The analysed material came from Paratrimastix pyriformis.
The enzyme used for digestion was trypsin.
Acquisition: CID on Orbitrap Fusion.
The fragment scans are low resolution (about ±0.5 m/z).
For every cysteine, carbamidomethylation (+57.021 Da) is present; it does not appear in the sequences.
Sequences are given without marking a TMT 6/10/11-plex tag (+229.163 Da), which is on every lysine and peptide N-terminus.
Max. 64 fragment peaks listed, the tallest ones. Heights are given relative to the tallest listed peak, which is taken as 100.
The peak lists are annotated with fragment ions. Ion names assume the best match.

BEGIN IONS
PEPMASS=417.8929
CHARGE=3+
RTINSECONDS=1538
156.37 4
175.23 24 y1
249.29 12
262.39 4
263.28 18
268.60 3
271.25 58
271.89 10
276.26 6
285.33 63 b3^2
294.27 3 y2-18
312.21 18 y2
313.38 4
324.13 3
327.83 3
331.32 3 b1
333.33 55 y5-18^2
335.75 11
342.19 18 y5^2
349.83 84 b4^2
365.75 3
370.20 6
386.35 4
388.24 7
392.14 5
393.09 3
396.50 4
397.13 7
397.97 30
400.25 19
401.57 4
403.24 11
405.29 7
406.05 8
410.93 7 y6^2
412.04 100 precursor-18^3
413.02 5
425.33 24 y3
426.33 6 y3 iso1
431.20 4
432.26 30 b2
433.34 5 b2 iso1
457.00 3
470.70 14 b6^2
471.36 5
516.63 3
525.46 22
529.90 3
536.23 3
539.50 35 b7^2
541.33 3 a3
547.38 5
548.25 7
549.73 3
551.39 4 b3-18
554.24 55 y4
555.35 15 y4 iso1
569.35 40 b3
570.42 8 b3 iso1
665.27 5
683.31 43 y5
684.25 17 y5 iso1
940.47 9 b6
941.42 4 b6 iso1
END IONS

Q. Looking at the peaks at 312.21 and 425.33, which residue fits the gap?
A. The gap comes to 113.12. The residue that fits is leucine or isoleucine (L/I), residue mass 113.08.

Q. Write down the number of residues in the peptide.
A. Its length is 8 residues.

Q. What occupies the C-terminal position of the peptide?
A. R (arginine).

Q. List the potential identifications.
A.
1. TTHEELHR (confidence 99%)

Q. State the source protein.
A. Divalent Anion:Na+ Symporter (PAPYR_5273, A0ABQ8UK20), residues 225 to 232.

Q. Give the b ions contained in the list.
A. b1, b2, b3, b4, b6 and b7.